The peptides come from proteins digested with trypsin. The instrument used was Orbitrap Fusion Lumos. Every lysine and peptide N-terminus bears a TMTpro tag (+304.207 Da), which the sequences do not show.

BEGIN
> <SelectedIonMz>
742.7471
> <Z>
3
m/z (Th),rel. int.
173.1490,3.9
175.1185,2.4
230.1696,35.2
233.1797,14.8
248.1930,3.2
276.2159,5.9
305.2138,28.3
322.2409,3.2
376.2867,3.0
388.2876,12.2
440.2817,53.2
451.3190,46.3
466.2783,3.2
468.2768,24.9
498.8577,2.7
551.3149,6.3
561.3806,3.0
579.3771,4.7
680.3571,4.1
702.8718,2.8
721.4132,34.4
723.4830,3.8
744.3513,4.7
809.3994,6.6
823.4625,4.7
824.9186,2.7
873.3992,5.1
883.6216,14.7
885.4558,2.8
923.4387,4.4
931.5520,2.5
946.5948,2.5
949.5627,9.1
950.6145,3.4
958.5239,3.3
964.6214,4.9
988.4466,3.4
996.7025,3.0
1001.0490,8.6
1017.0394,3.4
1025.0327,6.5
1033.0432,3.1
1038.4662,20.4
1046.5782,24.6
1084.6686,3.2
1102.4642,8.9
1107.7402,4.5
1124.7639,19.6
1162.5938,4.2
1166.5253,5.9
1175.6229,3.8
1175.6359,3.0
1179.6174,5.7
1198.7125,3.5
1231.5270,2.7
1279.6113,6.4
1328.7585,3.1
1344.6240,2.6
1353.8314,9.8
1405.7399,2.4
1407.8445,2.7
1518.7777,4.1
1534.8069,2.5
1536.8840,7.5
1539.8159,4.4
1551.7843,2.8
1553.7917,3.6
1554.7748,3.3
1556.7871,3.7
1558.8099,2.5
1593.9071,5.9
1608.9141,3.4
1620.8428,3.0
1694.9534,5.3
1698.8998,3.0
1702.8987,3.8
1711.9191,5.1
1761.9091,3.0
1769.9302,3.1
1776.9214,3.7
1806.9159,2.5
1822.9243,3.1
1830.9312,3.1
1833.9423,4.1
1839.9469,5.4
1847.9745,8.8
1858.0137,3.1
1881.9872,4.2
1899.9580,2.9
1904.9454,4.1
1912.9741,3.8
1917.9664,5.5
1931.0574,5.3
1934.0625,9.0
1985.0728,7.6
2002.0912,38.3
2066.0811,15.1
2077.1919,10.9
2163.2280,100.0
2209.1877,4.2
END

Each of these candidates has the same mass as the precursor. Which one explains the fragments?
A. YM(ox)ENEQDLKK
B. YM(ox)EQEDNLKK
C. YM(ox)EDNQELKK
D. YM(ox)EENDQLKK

Option D, YM(ox)EENDQLKK.

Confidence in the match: 0.99
Annotation: 305.21 intact tag | 440.28 a1 | 451.32 y1 | 468.28 b1 | 498.86 y3^2 | 551.31 b2-64 | 680.36 b3-64 | 721.41 precursor-64^3 | 744.35 b3 | 809.40 b4-64 | 873.40 b4 | 883.62 y2 | 923.44 b5-64 | 996.70 y3 | 1038.47 b6-64 | 1102.46 b6 | 1107.74 y4-17 | 1124.76 y4 | 1166.53 b7-64 | 1279.61 b8-64 | 1353.83 y6 | 1593.91 y8-18 | 1694.95 y9-64 | 1711.92 b9-64